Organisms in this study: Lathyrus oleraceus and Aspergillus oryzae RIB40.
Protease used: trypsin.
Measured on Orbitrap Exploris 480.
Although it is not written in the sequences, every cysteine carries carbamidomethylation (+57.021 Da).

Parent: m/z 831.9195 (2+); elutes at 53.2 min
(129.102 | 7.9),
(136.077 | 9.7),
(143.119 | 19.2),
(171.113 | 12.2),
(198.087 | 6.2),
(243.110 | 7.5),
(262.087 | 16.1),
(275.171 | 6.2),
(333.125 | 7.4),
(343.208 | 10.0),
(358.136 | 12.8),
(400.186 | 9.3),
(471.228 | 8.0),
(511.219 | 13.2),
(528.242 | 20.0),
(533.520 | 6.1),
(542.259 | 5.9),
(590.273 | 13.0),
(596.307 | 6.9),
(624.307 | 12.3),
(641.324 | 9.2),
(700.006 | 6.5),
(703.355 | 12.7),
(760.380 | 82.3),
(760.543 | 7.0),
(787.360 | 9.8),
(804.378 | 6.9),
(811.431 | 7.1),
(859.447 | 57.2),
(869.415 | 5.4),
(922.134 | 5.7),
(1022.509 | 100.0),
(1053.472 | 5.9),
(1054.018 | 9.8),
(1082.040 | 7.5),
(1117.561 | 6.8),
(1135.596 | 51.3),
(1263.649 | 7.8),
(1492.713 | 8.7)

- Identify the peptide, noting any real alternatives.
  AVDNQLYVGLCSPAR [high]

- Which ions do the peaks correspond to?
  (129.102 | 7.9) [n/a],
(136.077 | 9.7) [immonium Y],
(143.119 | 19.2) [a2],
(171.113 | 12.2) [b2],
(198.087 | 6.2) [n/a],
(243.110 | 7.5) [int(NQ)],
(262.087 | 16.1) [n/a],
(275.171 | 6.2) [n/a],
(333.125 | 7.4) [n/a],
(343.208 | 10.0) [y3],
(358.136 | 12.8) [int(DNQ)],
(400.186 | 9.3) [b4],
(471.228 | 8.0) [n/a],
(511.219 | 13.2) [b5-NH3],
(528.242 | 20.0) [b5],
(533.520 | 6.1) [n/a],
(542.259 | 5.9) [n/a],
(590.273 | 13.0) [y5],
(596.307 | 6.9) [n/a],
(624.307 | 12.3) [b6-NH3],
(641.324 | 9.2) [b6],
(700.006 | 6.5) [n/a],
(703.355 | 12.7) [y6],
(760.380 | 82.3) [y7],
(760.543 | 7.0) [n/a],
(787.360 | 9.8) [b7-NH3],
(804.378 | 6.9) [b7],
(811.431 | 7.1) [n/a],
(859.447 | 57.2) [y8],
(869.415 | 5.4) [n/a],
(922.134 | 5.7) [n/a],
(1022.509 | 100.0) [y9],
(1053.472 | 5.9) [n/a],
(1054.018 | 9.8) [n/a],
(1082.040 | 7.5) [n/a],
(1117.561 | 6.8) [n/a],
(1135.596 | 51.3) [y10],
(1263.649 | 7.8) [y11],
(1492.713 | 8.7) [y13]

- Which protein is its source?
  DNA, SC003 (AO090003000448, Q2ULD8, Aspergillus oryzae), residues 212 to 226.

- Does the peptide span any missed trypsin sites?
  None present.

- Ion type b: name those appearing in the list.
  b2, b4, b5, b6 and b7.